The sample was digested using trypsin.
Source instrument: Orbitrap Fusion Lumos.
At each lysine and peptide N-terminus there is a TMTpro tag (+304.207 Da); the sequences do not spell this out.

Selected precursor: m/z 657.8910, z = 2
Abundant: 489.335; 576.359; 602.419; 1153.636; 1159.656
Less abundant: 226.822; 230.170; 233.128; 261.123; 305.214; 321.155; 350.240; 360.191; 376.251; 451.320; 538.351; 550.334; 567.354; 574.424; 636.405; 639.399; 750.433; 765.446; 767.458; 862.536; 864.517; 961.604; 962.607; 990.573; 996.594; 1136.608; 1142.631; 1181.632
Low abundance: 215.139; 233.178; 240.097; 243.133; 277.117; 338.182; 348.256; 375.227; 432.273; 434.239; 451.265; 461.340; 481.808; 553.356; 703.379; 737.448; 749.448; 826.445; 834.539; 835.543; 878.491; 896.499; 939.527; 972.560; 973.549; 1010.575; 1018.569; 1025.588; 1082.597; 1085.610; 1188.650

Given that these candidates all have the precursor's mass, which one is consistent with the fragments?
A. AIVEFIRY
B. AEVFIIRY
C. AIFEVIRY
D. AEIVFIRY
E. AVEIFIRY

Answer: C, AIFEVIRY. Per candidate, the matched b and y ions number 8 for A, 6 for B, 11 for C, 6 for D and 6 for E.

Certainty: 99%
Annotated peaks: {"489.34": "b2", "765.45": "b4", "376.25": "b1", "864.52": "b5", "550.33": "y4", "636.41": "b3", "567.35": "b7^2+", "321.16": "y2-NH3", "305.21": "tag ion", "939.53": "y7", "461.34": "a2", "826.45": "y6", "348.26": "a1", "338.18": "y2", "737.45": "a4", "451.27": "y3", "434.24": "y3-NH3"}